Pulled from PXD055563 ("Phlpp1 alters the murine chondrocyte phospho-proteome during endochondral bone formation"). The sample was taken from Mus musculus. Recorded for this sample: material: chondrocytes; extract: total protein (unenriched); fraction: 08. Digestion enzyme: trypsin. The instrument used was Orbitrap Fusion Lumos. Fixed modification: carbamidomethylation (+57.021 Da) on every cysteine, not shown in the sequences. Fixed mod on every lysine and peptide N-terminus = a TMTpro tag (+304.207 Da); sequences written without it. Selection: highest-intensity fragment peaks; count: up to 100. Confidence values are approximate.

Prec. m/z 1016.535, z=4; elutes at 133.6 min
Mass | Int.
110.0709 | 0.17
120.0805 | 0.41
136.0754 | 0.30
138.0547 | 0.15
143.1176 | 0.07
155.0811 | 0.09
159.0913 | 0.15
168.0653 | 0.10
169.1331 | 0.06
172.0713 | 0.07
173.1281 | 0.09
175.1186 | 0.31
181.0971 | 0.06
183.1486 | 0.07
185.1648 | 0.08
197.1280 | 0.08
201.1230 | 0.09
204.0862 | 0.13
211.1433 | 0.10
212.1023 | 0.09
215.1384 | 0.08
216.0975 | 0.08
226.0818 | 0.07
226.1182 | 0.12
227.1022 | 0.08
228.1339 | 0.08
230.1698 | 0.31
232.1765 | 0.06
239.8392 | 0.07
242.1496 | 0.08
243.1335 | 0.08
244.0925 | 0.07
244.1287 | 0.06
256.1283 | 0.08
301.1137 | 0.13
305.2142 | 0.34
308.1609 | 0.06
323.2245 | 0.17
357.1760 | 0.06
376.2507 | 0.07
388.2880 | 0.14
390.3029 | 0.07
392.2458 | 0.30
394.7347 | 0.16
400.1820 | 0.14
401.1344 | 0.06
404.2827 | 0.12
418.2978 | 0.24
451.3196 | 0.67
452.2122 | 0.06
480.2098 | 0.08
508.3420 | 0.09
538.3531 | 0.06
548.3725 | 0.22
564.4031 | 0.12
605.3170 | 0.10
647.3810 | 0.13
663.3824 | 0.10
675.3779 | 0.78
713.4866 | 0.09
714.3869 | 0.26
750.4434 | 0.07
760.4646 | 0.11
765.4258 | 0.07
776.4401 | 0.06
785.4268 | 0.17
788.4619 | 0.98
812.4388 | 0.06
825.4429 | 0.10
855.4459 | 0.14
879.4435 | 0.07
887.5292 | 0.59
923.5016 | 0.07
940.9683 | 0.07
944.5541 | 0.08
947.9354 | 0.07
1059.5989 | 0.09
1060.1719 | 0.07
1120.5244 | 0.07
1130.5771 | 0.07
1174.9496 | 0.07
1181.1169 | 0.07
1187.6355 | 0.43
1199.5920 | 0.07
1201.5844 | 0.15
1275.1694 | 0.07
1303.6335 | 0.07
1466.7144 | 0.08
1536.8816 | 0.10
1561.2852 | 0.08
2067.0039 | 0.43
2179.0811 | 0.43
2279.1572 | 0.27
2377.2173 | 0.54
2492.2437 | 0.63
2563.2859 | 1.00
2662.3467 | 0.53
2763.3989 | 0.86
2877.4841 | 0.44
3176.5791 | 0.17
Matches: none found